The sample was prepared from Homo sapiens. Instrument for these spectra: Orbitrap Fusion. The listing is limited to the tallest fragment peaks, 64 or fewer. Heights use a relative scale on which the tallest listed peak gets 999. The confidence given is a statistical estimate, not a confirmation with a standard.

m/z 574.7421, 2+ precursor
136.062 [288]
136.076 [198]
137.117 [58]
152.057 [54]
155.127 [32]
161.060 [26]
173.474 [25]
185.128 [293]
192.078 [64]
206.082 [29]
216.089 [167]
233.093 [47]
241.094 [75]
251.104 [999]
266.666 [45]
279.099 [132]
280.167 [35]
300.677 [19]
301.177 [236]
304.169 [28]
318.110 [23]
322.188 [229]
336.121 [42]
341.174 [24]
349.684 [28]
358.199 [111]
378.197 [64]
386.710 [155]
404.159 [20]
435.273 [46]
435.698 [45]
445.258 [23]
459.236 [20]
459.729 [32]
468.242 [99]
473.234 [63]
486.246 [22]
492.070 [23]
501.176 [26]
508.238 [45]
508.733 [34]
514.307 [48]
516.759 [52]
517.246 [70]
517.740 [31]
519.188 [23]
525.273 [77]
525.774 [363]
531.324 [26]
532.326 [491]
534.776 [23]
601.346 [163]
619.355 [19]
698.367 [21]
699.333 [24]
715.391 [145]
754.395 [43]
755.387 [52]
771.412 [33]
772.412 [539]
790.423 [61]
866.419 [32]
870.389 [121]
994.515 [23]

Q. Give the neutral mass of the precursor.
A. With 1.00728 as the proton mass, (m/z − 1.00728) × 2 = 1147.470 Da.

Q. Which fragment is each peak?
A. a2 (251.104) | y7-H3PO4 (772.412) | y4 (532.326) | y1 (185.128) | y5-H3PO4^2+ (301.177) | y2 (322.188) | imm(Y) (136.076) | y5-H3PO4 (601.346) | y7-H3PO4^2+ (386.710) | y6-H3PO4 (715.391) | b2 (279.099) | y7 (870.389) | y6-H3PO4^2+ (358.199) | y8-H3PO4^2+ (468.242) | y4-H2O (514.307) | y3 (435.273) | y4^2+ (266.666) | y7^2+ (435.698) | b3 (336.121) | b5-H3PO4 (519.188) | b3-H2O (318.110)

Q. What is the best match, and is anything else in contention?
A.
1. DYGNS(ph)PLHR(+10) (0.99)